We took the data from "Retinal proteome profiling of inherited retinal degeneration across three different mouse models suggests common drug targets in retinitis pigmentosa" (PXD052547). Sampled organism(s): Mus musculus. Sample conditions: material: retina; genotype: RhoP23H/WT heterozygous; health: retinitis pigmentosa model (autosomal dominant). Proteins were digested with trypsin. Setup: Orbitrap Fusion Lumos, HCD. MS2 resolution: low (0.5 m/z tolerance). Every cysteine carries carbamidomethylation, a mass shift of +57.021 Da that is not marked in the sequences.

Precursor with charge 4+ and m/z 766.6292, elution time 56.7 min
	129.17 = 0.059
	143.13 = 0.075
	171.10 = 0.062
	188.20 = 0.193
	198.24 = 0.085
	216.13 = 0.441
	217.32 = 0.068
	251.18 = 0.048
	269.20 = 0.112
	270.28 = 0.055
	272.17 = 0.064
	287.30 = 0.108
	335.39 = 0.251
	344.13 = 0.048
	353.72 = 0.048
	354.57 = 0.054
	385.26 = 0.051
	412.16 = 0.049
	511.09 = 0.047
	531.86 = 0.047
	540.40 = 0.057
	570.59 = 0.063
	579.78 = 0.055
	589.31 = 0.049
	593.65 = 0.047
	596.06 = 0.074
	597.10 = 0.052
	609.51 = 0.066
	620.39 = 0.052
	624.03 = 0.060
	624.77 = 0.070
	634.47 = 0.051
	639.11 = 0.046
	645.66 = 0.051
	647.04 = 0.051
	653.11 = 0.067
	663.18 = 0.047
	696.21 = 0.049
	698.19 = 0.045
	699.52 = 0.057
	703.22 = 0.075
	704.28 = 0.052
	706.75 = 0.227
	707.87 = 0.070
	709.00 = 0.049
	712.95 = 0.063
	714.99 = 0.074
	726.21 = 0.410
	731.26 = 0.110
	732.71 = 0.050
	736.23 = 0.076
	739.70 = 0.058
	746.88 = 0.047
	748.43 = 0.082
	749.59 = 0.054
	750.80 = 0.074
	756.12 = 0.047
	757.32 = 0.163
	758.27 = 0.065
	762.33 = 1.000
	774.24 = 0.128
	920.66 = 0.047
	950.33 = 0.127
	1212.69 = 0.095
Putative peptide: NTALETLHQNSITQVSIYEVDKQDCR via the M+1 peak, probability 40%
Annotation: 335.39 y2; 920.66 y7; 1212.69 y9; 774.24 y19(3+); 216.13 b2; 287.30 b3; 198.24 b2-H2O; 269.20 b3-H2O; 188.20 a2; 706.75 y5 or y11(2+); 762.33 p-H2O(4+)